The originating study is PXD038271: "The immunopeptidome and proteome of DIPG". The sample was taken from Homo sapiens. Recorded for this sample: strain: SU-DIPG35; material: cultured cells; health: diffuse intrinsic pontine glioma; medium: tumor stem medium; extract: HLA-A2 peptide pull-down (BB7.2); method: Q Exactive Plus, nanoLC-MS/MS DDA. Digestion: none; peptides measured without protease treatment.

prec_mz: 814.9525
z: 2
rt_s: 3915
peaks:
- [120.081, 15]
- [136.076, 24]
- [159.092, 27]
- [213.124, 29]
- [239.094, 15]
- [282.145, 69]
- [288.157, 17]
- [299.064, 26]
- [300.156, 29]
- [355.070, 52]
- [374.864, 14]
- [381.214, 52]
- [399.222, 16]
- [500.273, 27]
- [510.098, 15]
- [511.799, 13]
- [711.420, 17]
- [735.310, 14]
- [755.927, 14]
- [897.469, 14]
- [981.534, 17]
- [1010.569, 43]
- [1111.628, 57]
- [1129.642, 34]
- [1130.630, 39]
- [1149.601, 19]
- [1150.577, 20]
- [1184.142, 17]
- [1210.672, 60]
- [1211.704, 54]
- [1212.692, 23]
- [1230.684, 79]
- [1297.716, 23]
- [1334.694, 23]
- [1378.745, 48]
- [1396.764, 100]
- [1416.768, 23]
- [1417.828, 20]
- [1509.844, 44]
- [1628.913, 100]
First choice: (ac)-AVSVTPIRDTKWLT
Estimated confidence: 99%
Mods: acetylation on the N-terminus | Molecular formula: C74H121N19O22 | Calculated monoisotopic mass: 1627.8934 Da | Precursor error: -1.8 ppm | Matched intensity: 57% | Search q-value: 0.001 | Precursor neutral mass: 1627.890 Da
Explained peaks: 159.092 [W immonium] | 213.124 [b2] | 282.145 [b3-H2O] | 288.157 [int. SVT] | 300.156 [b3] | 381.214 [b4-H2O] | 399.222 [b4] | 500.273 [b5] | 711.420 [int. PIRDTK] | 981.534 [b9] | 1111.628 [y9-H2O] | 1129.642 [y9] | 1210.672 [b11] | 1212.692 [y10-H2O] | 1230.684 [y10] | 1378.745 [b12-H2O] | 1396.764 [b12] | 1416.768 [y12] | 1509.844 [b13]